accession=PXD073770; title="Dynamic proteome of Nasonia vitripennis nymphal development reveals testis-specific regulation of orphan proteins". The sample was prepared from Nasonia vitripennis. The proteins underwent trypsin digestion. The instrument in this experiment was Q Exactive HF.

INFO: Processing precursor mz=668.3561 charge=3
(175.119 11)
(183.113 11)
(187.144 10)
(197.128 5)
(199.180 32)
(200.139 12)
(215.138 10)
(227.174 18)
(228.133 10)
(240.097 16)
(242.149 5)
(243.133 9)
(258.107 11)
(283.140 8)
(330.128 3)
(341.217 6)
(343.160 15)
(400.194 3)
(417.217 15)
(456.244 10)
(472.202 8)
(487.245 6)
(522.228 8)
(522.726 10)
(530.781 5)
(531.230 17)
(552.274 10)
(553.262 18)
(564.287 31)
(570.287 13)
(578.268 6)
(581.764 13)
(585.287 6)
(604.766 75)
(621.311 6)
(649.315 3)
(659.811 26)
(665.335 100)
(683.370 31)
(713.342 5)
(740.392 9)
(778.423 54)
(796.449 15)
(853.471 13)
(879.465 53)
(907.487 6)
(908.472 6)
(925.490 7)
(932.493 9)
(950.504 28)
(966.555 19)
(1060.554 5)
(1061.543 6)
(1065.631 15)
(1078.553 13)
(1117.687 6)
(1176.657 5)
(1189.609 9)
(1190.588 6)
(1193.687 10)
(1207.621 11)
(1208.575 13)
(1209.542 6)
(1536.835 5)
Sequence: QVINDLIEQATITFNQR, 0.99
Mods: none | Chemical formula: C87H143N25O29 | Calculated monoisotopic mass: 2002.0484 Da | Precursor error: -0.9 ppm | Intensity explained: 64% | Protein: ODAD1 central coiled coil region domain-containing protein (100122344, A0A7M7HDY9) | Residues: 200-216 | Measured neutral mass: 2002.046 Da | Residues the ladder does not order: Q1-V2, N4-D5, N15-Q16
Peak identities: 175.12 [y1], 417.22 [y3], 564.29 [y4], 665.34 [y5], 778.42 [y6], 879.47 [y7], 950.50 [y8], 1078.55 [y9], 228.13 [b2], 341.22 [b3], 570.29 [b5], 683.37 [b6], 796.45 [b7], 925.49 [b8], 400.19 [y3-NH3], 932.49 [y8-H2O], 1060.55 [y9-H2O], 1061.54 [y9-NH3], 530.78 [y9-H2O++], 552.27 [b5-H2O], 553.26 [b5-NH3], 907.49 [b8-H2O], 908.47 [b8-NH3], 200.14 [a2], 187.14 [internal TI-CO], 197.13 [internal TI-H2O], 199.18 [internal LI-CO], 215.14 [internal TI], 227.17 [internal LI], 240.10 [internal EQ-H2O], 243.13 [internal IE], 258.11 [internal EQ], 343.16 [internal IND], 456.24 [internal INDL]